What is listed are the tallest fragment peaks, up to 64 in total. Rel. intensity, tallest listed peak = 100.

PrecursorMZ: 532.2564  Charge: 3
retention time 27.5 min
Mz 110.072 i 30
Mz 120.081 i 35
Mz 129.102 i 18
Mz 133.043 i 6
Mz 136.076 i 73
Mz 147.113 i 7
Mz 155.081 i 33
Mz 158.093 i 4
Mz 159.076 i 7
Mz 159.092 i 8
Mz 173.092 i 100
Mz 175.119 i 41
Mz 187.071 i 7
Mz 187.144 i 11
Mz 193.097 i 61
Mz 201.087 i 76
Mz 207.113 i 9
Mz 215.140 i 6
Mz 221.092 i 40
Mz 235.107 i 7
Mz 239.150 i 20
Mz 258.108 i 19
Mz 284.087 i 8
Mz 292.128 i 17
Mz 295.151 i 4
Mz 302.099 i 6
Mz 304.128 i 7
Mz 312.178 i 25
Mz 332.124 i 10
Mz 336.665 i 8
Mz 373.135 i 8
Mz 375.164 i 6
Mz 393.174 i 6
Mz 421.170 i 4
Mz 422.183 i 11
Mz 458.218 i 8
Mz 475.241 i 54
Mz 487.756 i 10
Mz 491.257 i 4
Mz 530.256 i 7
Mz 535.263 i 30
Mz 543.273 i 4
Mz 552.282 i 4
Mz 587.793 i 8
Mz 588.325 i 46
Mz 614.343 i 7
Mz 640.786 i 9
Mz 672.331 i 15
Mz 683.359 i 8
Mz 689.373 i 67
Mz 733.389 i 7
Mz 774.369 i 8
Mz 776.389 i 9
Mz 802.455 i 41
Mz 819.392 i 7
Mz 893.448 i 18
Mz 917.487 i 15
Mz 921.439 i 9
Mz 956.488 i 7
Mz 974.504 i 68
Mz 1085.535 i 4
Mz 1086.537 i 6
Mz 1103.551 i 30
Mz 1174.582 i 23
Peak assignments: 175.119: y1 +R, 312.178: y2 +H, 475.241: y3 +Y, 588.325: y4 +L, 689.373: y5 +T, 802.455: y6 +L, 917.487: y7 +D, 974.504: y8 +G, 487.756: y8^2, 1103.551: y9 +E, 552.282: y9^2, 1174.582: y10 +A, 587.793: y10^2, 201.087: b2 +AE, 258.108: b3 +G, 421.170: b4 +Y, 158.093: y1-NH3, 295.151: y2-NH3, 458.218: y3-NH3, 956.488: y8-H2O, 1085.535: y9-H2O, 543.273: y9-H2O^2, 173.092: a2, 393.174: a4, 159.076: internal-EG-CO, 187.071: internal-EG, 187.144: internal-LT-CO, 193.097: internal-GY-CO, 207.113: internal-YA-CO, 215.140: internal-LT, 221.092: internal-GY, 235.107: internal-YA, 284.087: internal-EGD-H2O, 292.128: internal-GYA, 302.099: internal-EGD, 373.135: internal-AEGD, 110.072: immonium H, 136.076: immonium Y
Leading candidate: AEGYAEGDLTLYHR
How sure: secure
Calculated monoisotopic mass: 1593.7423 Da; Mass error: +3.2 ppm; Bonds covered: 12 of 13; Protein match: pre-rRNA 2'-O-ribose RNA methyltransferase FTSJ3 (FTSJ3, Q8IY81); Protein positions: 238-251; Organism: Homo sapiens; Observed mass: 1593.747 Da; Stretches of unproven order: A1-E2

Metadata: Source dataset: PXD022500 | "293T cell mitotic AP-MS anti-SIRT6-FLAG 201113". The origin of the sample is Homo sapiens. The sample: strain: HEK293T; material: cells; treatment: paclitaxel (mitotic arrest); time: mitosis; medium: DMEM with 10% fetal bovine serum; extract: anti-FLAG immunoprecipitation, in-gel digest. Proteins were proteolysed with trypsin. Fragmentation was carried out by HCD, with Q Exactive HF as the instrument.